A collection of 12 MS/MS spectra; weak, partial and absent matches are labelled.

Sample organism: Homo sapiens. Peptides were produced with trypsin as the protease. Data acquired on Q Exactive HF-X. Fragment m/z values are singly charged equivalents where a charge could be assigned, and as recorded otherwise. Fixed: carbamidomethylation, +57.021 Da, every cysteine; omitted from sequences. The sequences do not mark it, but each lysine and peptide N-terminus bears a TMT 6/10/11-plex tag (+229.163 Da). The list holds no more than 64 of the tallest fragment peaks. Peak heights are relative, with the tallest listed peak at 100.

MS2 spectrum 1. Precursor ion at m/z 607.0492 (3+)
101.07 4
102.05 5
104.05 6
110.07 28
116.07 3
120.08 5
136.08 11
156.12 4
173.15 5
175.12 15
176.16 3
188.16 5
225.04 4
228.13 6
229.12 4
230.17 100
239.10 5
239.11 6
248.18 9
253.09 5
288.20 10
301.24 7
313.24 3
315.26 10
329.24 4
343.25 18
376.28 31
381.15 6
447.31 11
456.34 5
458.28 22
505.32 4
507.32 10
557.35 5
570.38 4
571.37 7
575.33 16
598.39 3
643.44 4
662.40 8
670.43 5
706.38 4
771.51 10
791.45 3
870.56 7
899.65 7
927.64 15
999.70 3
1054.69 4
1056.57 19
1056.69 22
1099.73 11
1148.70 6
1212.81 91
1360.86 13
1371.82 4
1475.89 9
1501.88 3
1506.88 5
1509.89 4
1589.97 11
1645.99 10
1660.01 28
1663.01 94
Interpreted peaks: y1 at 376.28; y2 at 447.31; y4 at 662.40; y5 at 791.45; y6 at 1148.70; y8 at 1360.86; y9 at 1475.89; b1 at 343.25; b2 at 458.28; b3 at 571.37; b4 at 670.43; b8 at 1371.82; a1 at 315.26; immonium Q at 101.07; immonium E at 102.05; cleaved tag at 230.17
Match: IDLVKESQAK at M+1 0.99
Mods: only the fixed ones
Protein: Eukaryotic translation initiation factor 2 subunit 3 (EIF2S3, P41091)
Protein's organism: Homo sapiens
Residues the ladder does not order: S7-Q8

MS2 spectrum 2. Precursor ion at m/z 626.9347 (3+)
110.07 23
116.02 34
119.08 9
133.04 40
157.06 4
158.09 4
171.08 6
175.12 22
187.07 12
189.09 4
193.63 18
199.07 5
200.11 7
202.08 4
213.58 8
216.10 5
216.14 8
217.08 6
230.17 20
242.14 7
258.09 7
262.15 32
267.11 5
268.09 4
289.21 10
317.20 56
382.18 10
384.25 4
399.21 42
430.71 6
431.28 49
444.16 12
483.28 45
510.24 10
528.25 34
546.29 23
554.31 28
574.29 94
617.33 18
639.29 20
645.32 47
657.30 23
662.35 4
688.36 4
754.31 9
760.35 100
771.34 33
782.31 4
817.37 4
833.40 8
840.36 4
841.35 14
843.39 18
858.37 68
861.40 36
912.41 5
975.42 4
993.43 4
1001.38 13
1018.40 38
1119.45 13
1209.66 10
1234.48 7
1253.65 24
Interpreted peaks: y1 at 175.12; y2 at 262.15; y3 at 399.21; y3^2 at 200.11; y4 at 528.25; y5 at 657.30; y6 at 771.34; y7 at 858.37; y8 at 1018.40; y9 at 1119.45; y10 at 1234.48; b1 at 317.20; b3 at 574.29; b4 at 645.32; b5 at 760.35; b6 at 861.40; y1-17 at 158.09; y3-17 at 382.18; y4-18 at 510.24; y5-18 at 639.29; y6-17 at 754.31; y7-18 at 840.36; y7-17 at 841.35; y8-17 at 1001.38; b6-18 at 843.39; a1 at 289.21; a3 at 546.29; a4 at 617.33; a6 at 833.40; internal AD at 187.07; internal DT-28 at 189.09; internal DT-18 at 199.07; internal SN at 202.08; internal DT at 217.08; internal PC at 258.09; internal EH at 267.11; internal PCAD at 444.16; immonium H at 110.07; immonium C(cam) at 133.04; cleaved tag at 230.17
Match: SPCADTCSNQ(deam)EHSR 0.95
Mods: deamidation on Q10
Protein: Mucin-5AC (MUC5AC, P98088)
Protein's organism: Homo sapiens
Residues the ladder does not order: P2-C3

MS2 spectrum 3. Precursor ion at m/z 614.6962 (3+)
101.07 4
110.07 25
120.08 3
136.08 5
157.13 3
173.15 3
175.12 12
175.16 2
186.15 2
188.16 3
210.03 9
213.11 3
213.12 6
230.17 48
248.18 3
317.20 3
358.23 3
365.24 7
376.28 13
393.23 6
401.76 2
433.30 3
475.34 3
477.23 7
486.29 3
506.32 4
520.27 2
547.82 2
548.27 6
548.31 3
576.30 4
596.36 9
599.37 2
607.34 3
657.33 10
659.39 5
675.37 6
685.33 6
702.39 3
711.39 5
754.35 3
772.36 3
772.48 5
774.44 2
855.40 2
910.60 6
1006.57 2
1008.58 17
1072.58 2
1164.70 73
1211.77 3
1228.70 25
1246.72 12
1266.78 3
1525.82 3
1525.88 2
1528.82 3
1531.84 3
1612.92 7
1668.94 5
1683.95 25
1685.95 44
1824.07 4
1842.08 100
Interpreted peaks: y1 at 376.28; y2 at 433.30; y3 at 596.36; y4 at 711.39; y7 at 1266.78; y9 at 1525.88; b1 at 317.20; b2 at 477.23; b3 at 576.30; b4 at 675.37; b5 at 774.44; b7 at 1246.72; a3 at 548.31; precursor at 1842.08; immonium Y at 136.08; cleaved tag at 230.17
Match: SCVVVKDYGK 0.99
Mods: only the fixed ones
Protein: Small ribosomal subunit protein eS12 (RPS12, P25398)
Protein's organism: Homo sapiens
Cleavage: one end was not made by the enzyme
Residues the ladder does not order: none

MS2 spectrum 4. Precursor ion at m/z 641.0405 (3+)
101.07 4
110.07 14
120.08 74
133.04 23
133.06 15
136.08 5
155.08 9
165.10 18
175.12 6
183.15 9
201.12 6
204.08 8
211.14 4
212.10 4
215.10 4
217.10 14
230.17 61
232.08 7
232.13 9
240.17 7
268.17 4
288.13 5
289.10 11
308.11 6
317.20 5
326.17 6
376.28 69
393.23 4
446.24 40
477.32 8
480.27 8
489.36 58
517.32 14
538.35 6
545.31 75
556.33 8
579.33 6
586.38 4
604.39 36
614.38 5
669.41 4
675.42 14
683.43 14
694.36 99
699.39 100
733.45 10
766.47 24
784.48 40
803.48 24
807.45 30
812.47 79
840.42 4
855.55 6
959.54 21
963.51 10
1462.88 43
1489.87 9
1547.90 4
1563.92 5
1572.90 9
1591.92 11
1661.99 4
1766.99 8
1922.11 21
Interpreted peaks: y1 at 133.06; y2 at 232.13; y9^2 at 614.38; b1 at 393.23; b2 at 480.27; b3 at 579.33; b4 at 694.36; b5 at 807.45; b9 at 1489.87; y2-17 at 215.10; b10-18 at 1572.90; immonium Y at 136.08; cleaved tag at 230.17
Match: YSVDIPLDKTVVN 0.99
Mods: only the fixed ones
Protein: Large ribosomal subunit protein eL27 (RPL27, P61353)
Protein's organism: Homo sapiens
Cleavage: one end was not made by the enzyme
Residues the ladder does not order: P6-K9, T10-V11

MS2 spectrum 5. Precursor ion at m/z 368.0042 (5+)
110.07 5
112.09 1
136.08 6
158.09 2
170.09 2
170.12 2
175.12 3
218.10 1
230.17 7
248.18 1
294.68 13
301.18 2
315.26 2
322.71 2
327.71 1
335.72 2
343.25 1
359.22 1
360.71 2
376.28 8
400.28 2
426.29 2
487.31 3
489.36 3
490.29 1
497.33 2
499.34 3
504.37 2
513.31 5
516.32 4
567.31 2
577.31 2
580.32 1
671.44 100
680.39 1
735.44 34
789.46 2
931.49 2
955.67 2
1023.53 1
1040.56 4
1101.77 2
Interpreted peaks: y1 at 376.28; b3 at 567.31; b4 at 680.39; b6 at 931.49; y2-17 at 487.31; y3-17^2 at 294.68; immonium H at 110.07; immonium Y at 136.08; cleaved tag at 230.17
Match: HEALHNHYTQK 0.65

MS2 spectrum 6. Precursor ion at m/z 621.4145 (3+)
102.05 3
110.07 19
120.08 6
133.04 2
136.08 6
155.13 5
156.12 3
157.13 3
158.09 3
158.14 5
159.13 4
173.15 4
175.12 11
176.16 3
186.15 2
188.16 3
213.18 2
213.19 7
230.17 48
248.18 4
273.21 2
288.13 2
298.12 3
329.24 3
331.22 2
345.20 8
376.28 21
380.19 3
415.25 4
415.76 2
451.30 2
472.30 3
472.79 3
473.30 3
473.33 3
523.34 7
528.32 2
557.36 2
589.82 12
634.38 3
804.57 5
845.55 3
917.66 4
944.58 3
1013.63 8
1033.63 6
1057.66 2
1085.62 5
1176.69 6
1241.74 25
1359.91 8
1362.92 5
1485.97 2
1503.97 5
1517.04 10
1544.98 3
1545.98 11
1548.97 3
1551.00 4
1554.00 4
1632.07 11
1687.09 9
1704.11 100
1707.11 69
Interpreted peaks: y1 at 376.28; y3 at 804.57; y4 at 917.66; y7 at 1517.04; b1 at 345.20; b4 at 944.58; b4^2 at 472.79; b5 at 1057.66; b7 at 1485.97; immonium E at 102.05; cleaved tag at 230.17; b4^2+i at 473.30
Match: DIKEIAKK at M+1 0.40

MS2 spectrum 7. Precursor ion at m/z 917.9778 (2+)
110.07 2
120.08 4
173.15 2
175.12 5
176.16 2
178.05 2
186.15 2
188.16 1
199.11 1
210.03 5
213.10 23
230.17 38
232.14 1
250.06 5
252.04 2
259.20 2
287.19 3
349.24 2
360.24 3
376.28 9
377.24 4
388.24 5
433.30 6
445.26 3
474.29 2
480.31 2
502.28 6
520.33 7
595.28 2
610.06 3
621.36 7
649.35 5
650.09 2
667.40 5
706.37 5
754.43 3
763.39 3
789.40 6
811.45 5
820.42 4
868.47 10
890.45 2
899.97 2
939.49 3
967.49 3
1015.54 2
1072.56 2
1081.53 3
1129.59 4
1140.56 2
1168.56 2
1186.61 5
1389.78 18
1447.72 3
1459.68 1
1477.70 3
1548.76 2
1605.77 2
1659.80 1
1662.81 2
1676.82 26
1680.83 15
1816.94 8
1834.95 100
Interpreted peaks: y1 at 376.28; y2 at 433.30; y3 at 520.33; y4 at 667.40; y5 at 754.43; y6 at 811.45; y7 at 868.47; y8 at 1015.54; y9 at 1072.56; y10 at 1129.59; y11 at 1186.61; y14 at 1447.72; y15 at 1548.76; b1 at 287.19; b2 at 388.24; b3 at 445.26; b4 at 502.28; b5 at 649.35; b6 at 706.37; b7 at 763.39; b8 at 820.42; b9 at 967.49; b11 at 1081.53; b12 at 1168.56; b15 at 1459.68; a1 at 259.20; a2 at 360.24; a4 at 474.29; a5 at 621.36; a9 at 939.49; a12 at 1140.56; precursor at 1834.95; immonium F at 120.08; cleaved tag at 230.17
Match: GTGGFGGGFGGSFSGK 0.99
Mods: only the fixed ones
Protein: Keratin, type II cytoskeletal 4 (KRT4, P19013)
Protein's organism: Homo sapiens
Cleavage: one end was not made by the enzyme
Residues the ladder does not order: none

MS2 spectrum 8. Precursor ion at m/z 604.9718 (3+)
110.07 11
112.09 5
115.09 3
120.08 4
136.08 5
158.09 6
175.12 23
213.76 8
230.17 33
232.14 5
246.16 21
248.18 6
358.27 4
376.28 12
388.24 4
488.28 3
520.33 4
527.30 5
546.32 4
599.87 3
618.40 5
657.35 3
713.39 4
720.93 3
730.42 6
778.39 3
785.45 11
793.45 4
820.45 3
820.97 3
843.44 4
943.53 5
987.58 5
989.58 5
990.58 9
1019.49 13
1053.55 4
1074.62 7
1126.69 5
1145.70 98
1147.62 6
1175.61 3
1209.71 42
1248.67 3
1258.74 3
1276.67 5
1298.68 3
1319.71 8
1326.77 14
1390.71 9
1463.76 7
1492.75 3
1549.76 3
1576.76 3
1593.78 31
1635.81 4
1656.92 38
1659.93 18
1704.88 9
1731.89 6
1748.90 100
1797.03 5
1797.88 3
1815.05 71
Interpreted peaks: y1 at 175.12; b2 at 388.24; b4 at 730.42; b9 at 1175.61; b10 at 1276.67; b11 at 1390.71; y1-17 at 158.09; y7-64 at 778.39; y10-64 at 1019.49; b4-17 at 713.39; a3 at 546.32; a9 at 1147.62; a10 at 1248.67; immonium R-17 at 112.09; immonium F at 120.08; cleaved tag at 230.17
Match: TGWRPGSGFTNTM(ox)R 0.70

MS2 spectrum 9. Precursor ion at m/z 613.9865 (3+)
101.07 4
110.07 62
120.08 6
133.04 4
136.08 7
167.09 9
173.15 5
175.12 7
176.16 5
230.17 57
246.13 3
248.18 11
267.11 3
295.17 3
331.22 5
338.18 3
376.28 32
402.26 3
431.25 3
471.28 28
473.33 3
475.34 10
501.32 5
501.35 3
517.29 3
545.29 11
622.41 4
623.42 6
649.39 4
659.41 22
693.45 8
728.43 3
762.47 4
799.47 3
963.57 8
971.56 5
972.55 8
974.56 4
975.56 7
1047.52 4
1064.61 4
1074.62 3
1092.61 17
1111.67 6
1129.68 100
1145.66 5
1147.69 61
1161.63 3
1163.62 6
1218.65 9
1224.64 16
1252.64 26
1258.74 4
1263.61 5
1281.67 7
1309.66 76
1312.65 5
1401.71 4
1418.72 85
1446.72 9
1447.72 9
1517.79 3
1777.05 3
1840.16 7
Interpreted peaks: y2 at 295.17; b4 at 963.57; b5 at 1092.61; b6 at 1252.64; b7 at 1309.66; b8 at 1446.72; a5 at 1064.61; a6 at 1224.64; a7 at 1281.67; a8 at 1418.72; immonium H at 110.07; immonium F at 120.08; immonium C(cam) at 133.04; immonium Y at 136.08; cleaved tag at 230.17; b8+i at 1447.72
Match: DKFNECGHVLY 0.95
Mods: only the fixed ones
Protein: Heterogeneous nuclear ribonucleoprotein M (HNRNPM, P52272)
Protein's organism: Homo sapiens
Cleavage: one end was not made by the enzyme
Residues the ladder does not order: D1-N4, L10-Y11

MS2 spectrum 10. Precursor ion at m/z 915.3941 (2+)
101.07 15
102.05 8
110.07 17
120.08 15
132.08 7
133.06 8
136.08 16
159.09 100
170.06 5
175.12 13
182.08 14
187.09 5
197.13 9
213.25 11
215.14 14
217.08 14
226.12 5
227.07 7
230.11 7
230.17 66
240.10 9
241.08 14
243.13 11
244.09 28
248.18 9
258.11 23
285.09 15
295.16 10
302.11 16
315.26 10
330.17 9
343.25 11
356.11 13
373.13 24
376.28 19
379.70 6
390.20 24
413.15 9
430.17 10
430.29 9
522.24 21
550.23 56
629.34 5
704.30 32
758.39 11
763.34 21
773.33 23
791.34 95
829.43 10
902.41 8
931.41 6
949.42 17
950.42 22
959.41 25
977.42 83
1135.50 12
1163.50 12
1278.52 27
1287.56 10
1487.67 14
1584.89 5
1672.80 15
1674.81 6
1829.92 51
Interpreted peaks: y1 at 182.08; y2 at 295.16; b1 at 390.20; b2 at 550.23; b4 at 704.30; b5 at 791.34; b6 at 977.42; b7 at 1163.50; b8 at 1278.52; b5-18 at 773.33; b6-18 at 959.41; a2 at 522.24; a5 at 763.34; a6 at 949.42; a7 at 1135.50; internal EL-28 at 215.14; internal QE-28 at 230.11; internal QE-18 at 240.10; internal EL at 243.13; internal DQ at 244.09; internal QE at 258.11; internal WD at 302.11; internal DQE at 373.13; internal WDQ at 430.17; immonium Q at 101.07; immonium E at 102.05; immonium Y at 136.08; immonium W at 159.09; cleaved tag at 230.17
Match: CCPGSWWDQELY 0.99
Mods: only the fixed ones
Protein: Potassium-transporting ATPase alpha chain 1 (ATP4A, P20648)
Protein's organism: Homo sapiens
Cleavage: one end was not made by the enzyme
Residues the ladder does not order: P3-G4, Q9-E10

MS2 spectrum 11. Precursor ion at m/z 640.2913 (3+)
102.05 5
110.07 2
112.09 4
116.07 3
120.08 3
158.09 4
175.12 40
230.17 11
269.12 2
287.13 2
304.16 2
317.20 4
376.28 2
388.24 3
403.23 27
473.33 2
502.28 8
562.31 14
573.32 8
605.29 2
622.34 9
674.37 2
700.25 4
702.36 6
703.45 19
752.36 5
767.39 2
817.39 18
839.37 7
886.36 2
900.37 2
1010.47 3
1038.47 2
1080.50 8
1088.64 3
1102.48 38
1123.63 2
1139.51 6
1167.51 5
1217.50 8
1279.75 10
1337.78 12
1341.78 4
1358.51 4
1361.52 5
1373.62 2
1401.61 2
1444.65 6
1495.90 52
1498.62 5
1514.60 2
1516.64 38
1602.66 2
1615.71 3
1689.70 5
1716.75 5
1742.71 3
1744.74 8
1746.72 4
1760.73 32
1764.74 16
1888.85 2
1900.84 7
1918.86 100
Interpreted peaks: y1 at 175.12; y2 at 304.16; y3 at 403.23; y5 at 605.29; y6 at 752.36; y9 at 1102.48; y10 at 1217.50; y14 at 1602.66; b1 at 317.20; b2 at 388.24; b3 at 502.28; b4 at 573.32; b5 at 702.36; b6 at 817.39; b9 at 1167.51; b11 at 1401.61; b12 at 1516.64; b13 at 1615.71; b14 at 1744.74; y1-17 at 158.09; y2-17 at 287.13; y7-17 at 886.36; y13-17 at 1514.60; b12-18 at 1498.62; a5 at 674.37; a9 at 1139.51; a11 at 1373.62; a14 at 1716.75; precursor at 1918.86; immonium E at 102.05; immonium R-17 at 112.09; immonium F at 120.08; cleaved tag at 230.17
Match: SANAEDAQEFSDVER and a sodium ion in place of a proton (+21.982 Da), position not fixed by the fragments 0.90
Protein: Protein S100-A14 (S100A14, Q9HCY8)
Protein's organism: Homo sapiens

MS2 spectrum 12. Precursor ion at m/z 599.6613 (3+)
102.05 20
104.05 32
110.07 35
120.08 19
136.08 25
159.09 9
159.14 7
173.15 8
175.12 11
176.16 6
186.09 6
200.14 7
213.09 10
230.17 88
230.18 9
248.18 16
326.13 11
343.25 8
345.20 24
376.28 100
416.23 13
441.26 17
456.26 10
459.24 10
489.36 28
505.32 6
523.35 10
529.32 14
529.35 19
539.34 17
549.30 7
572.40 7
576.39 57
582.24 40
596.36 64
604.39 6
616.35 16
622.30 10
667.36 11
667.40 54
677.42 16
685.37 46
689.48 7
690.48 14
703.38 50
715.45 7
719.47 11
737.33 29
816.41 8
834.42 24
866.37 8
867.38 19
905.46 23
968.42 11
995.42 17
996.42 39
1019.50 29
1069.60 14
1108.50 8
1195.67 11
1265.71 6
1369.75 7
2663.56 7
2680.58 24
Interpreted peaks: y1 at 376.28; y2 at 489.36; y3 at 576.39; y4 at 689.48; b1 at 345.20; b2 at 459.24; b3 at 622.30; b4 at 737.33; b5 at 866.37; b6 at 995.42; b7 at 1108.50; immonium E at 102.05; immonium Y at 136.08; cleaved tag at 230.17
Match: N(deam)NYDEEIISLK 0.98
Mods: deamidation on N1
Protein: Desmoplakin (DSP, P15924)
Protein's organism: Homo sapiens
Residues the ladder does not order: none